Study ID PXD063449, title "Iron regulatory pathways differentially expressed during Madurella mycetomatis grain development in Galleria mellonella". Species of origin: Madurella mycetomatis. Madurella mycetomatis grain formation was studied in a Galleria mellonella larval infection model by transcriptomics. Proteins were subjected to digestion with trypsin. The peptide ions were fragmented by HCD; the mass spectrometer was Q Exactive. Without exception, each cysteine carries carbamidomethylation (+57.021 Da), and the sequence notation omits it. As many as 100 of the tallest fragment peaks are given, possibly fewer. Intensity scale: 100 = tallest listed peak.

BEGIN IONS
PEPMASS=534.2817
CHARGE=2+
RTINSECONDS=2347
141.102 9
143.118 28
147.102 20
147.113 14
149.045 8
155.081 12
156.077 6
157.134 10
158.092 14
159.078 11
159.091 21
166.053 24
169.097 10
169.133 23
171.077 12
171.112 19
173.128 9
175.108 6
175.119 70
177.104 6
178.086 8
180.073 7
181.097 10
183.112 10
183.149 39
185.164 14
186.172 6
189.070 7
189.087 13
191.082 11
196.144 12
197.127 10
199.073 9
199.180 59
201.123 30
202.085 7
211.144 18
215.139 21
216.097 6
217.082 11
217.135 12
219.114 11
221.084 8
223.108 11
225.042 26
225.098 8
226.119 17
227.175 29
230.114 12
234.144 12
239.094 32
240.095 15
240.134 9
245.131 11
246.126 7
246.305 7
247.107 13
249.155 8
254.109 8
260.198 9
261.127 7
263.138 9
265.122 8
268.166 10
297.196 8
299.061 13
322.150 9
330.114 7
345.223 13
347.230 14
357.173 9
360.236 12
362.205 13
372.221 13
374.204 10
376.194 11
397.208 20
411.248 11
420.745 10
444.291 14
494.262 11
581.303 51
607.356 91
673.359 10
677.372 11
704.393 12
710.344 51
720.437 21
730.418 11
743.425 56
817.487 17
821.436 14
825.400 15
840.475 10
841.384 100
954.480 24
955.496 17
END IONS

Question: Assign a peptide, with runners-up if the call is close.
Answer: ILMESTFAR (almost certain)

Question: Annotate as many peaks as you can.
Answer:
m/z 158.092: y1-NH3
m/z 175.119: y1
m/z 199.180: a2
m/z 227.175: b2
m/z 376.194: y3-NH3
m/z 581.303: y5
m/z 710.344: y6
m/z 841.384: y7
m/z 954.480: y8

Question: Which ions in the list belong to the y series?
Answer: y1, y5, y6, y7 and y8.